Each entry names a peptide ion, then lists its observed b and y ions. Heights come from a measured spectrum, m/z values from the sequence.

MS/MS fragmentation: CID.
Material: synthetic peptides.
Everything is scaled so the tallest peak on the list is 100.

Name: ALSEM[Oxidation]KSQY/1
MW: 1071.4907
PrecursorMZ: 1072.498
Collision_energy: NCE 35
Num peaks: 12
310.140 1 y2
397.172 1 y3
401.203 2 b4
525.267 21 y4
548.238 18 b5
672.302 25 y5
676.333 32 b6
763.365 45 b7
801.345 10 y6
888.377 34 y7
891.424 100 b8
1001.461 1 y8

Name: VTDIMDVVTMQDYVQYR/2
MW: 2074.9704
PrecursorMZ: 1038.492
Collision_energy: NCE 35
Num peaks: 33
316.150 1 b3
338.182 11 y2
429.234 2 b4
466.241 35 y3
551.753 1 y8 2+
560.275 5 b5
565.309 22 y4
651.811 2 y10 2+
675.302 9 b6
728.373 15 y5
774.370 35 b7
824.379 2 y13 2+
843.400 35 y6
873.439 41 b8
938.434 7 y15 2+
971.458 68 y7
974.486 19 b9
1102.499 48 y8
1105.527 18 b10
1203.546 100 y9
1233.585 12 b11
1302.615 52 y10
1348.612 6 b12
1401.683 9 y11
1511.676 10 b13
1516.710 12 y12
1610.744 18 b14
1647.750 6 y13
1738.803 11 b15
1760.835 1 y14
1875.862 1 y15
1901.866 7 b16
1976.909 1 y16

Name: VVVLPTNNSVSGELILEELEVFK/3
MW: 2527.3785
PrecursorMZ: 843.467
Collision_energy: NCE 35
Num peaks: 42
294.181 7 y2
298.213 9 b3
318.192 1 y5 2+
382.713 4 y6 2+
393.250 22 y3
411.297 20 b4
447.234 2 y7 2+
503.776 2 y8 2+
508.349 5 b5
522.292 69 y4
560.318 11 y9 2+
609.397 8 b6
635.376 19 y5
681.382 4 y11 2+
709.893 6 y12 2+
723.440 21 b7
753.409 23 y13 2+
764.419 32 y6
802.943 10 y14 2+
837.483 1 b8
893.461 37 y7
903.480 100 y16 2+
924.515 8 b9
960.502 4 y17 2+
1006.546 52 y8
1011.026 9 y18 2+
1023.583 14 b10
1110.615 7 b11
1119.630 44 y9
1165.628 13 y21 2+
1167.637 6 b12
1215.162 3 y22 2+
1232.714 5 y10
1296.679 9 b13
1361.756 1 y11
1409.763 8 b14
1418.778 1 y12
1505.810 2 y13
1522.848 13 b15
1635.932 4 b16
1691.910 1 y15
1764.974 1 b17